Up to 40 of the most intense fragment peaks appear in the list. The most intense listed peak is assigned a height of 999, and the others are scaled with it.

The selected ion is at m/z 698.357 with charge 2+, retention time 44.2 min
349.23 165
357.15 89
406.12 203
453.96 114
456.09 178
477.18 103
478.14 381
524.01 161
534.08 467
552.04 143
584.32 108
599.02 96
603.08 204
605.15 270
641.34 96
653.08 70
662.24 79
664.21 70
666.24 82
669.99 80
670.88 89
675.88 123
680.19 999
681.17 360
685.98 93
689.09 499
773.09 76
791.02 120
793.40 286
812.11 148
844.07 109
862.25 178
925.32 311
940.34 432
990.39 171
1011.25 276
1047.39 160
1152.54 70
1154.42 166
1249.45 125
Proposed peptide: GVDIAFTSAGAGTTK (99%)
Modifications: none | Formula: C60H98N16O22 | Monoisotopic mass: 1394.7042 Da | Bond coverage: 10 of 14 | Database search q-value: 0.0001
Fragment ions: [(349.23, "y3"), (357.15, "a4"), (406.12, "y4"), (456.09, "b5"), (477.18, "y5"), (534.08, "y6"), (603.08, "b6"), (605.15, "y7"), (669.99, "y14 2+"), (689.09, "prec-H2O 2+"), (793.40, "y9"), (862.25, "b9"), (940.34, "y10"), (990.39, "b11"), (1011.25, "y11"), (1047.39, "b12"), (1249.45, "b14")]

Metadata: Proteins were proteolysed with trypsin. The peptide ions were fragmented by CID; the mass spectrometer was Orbitrap Fusion Lumos. Fragment tolerance: 0.5 m/z.